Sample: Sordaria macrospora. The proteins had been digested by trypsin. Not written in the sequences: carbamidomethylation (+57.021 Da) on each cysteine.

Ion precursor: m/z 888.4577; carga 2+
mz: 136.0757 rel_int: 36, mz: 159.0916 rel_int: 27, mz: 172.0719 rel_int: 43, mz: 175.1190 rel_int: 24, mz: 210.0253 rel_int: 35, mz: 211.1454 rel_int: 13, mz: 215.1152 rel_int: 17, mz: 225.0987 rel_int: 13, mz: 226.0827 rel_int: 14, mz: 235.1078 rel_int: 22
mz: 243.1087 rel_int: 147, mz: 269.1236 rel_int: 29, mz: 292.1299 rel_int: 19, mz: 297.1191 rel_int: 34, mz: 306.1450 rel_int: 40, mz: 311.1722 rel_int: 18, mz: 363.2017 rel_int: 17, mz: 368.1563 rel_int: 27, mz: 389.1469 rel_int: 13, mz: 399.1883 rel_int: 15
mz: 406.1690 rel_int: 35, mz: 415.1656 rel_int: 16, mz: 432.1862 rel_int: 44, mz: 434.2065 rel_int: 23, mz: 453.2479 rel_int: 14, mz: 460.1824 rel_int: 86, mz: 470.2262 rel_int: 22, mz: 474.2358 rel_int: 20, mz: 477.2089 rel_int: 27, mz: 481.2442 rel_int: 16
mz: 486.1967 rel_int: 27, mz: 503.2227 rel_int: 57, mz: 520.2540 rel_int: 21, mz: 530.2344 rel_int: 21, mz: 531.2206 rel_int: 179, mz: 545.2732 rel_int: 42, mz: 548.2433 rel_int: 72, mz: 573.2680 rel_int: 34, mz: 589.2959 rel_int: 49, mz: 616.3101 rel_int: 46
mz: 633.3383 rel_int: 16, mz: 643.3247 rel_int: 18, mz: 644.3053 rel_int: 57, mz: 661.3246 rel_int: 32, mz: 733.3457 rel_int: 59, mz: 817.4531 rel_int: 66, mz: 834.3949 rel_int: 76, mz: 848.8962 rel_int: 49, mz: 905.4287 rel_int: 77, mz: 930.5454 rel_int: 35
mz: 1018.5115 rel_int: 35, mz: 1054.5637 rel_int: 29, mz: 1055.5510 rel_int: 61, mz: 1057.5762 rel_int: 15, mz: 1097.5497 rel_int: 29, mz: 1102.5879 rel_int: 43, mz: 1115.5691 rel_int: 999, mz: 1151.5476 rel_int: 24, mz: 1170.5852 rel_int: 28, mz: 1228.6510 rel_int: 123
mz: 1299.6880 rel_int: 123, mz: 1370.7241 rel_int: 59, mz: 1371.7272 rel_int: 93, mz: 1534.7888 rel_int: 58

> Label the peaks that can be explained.
175.1190 is y1, 363.2017 is y3, 589.2959 is y5, 733.3457 is y7, 834.3949 is y8, 905.4287 is y9, 1018.5115 is y10, 1115.5691 is y11, 1228.6510 is y12, 1299.6880 is y13, 1370.7241 is y14, 172.0719 is b2, 243.1087 is b3, 406.1690 is b4, 477.2089 is b5, 548.2433 is b6, 661.3246 is b7, 474.2358 is y4-18, 1097.5497 is y11-18, 225.0987 is b3-18, 226.0827 is b3-17, 389.1469 is b4-17, 460.1824 is b5-17, 530.2344 is b6-18, 531.2206 is b6-17, 643.3247 is b7-18, 644.3053 is b7-17, 1170.5852 is b13-17, 215.1152 is a3, 520.2540 is a6, 633.3383 is a7, 211.1454 is int. LP, 235.1078 is int. AY, 292.1299 is int. GAY, 306.1450 is int. AYA, 136.0757 is imm(Y), 1371.7272 is y14 isotope

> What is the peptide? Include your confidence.
NGAYAALPLATGSPESTR (90%)

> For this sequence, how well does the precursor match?
We calculate m/z 888.4498, so the error is +8.9 ppm.

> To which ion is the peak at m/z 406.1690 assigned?
The peak at m/z 406.1690 is assigned to b4, which represents the first 4 residues (NGAY), charge 1+.